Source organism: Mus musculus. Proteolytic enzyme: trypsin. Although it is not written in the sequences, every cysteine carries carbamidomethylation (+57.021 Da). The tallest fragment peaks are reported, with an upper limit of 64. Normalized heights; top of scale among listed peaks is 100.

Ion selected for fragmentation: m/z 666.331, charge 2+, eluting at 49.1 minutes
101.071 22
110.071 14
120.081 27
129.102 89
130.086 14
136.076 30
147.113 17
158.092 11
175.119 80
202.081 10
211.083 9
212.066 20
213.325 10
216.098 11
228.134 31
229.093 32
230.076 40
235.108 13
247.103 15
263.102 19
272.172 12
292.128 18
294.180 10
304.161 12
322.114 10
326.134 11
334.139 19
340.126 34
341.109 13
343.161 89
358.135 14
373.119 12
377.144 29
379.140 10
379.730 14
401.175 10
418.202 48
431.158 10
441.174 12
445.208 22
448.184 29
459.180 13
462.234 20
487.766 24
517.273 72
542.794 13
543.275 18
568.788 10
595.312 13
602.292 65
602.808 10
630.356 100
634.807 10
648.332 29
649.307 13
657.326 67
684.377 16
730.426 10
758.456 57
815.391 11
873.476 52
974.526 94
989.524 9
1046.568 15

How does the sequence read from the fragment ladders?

The uncharged mass of the precursor at m/z 666.331 (2+) is 1330.647 Da.

y series from the C-terminal end, starting value H2O + H+ (19.018):
y1 175.119: +156.101 = R
y2 304.161: +129.042 = E
y3 418.202: +114.041 = N
y4 517.273: +99.071 = V
y5 630.356: +113.083 = L/I
y6 758.456: +128.100 = K
y7 873.476: +115.020 = D
y8 974.526: +101.050 = T
Remainder from the last y ion to MH+: 357.13 = a gap (residues unknown)

Take a proton (1.007) as the start and read the b series from the N-terminus:
b2 230.076: +229.069 = maybe D + N; order not shown
b3 358.135: +128.059 = Q
b4 459.180: +101.045 = T
b ion 815.391: +356.211 = a gap (residues unknown)

So far the sequence reads {229.069}QTDKLVNER, with masses in place of the unread parts. L is written for L/I.

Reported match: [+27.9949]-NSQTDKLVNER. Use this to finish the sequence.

[+27.9949]-NS accounts for the 229.069 gap (calc. 229.070).
Its calculated mass is 1330.648 Da, and the precursor gives 1330.647.

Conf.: 90%
Matched peaks: y1 +R (175.12) | y2 +E (304.16) | y3 +N (418.20) | y4 +V (517.27) | y5 +L (630.36) | y6 +K (758.46) | y6++ (379.73) | y7 +D (873.48) | y8 +T (974.53) | y8++ (487.77) | y10++ +SQ (595.31) | b2 +[+27.9949]-NS (230.08) | b3 +Q (358.14) | b4 +T (459.18) | b7 +DKL (815.39) | y1-NH3 (158.09) | y3-NH3 (401.18) | y9-H2O++ (542.79) | b2-H2O (212.07) | b3-H2O (340.13) | b3-NH3 (341.11) | b4-H2O (441.17) | a2 (202.08) | p-H2O++ (657.33) | SQ internal (216.10) | VNE internal (343.16) | Q immonium (101.07)